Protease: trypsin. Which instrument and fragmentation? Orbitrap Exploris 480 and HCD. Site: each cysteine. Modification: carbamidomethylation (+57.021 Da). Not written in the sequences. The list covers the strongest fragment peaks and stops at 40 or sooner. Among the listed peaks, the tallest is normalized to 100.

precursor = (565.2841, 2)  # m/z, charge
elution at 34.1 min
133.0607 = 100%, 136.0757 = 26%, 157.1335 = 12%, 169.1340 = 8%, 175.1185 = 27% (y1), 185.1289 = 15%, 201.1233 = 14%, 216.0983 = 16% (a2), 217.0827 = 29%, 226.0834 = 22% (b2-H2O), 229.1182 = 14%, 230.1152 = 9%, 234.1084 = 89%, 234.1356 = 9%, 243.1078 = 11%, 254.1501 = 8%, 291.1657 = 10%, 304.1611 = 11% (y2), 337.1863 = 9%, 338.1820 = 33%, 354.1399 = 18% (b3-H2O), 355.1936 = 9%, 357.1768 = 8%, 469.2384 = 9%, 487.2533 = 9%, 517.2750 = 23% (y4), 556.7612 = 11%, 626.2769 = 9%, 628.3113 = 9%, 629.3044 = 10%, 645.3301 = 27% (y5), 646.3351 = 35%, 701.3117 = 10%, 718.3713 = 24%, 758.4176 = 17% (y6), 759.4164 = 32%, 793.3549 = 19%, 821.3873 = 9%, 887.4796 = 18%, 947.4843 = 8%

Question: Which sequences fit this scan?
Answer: ENQLQNVER (99%)

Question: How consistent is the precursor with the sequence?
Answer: The theoretical value, m/z 565.2835, yields a relative error of +1.1 ppm.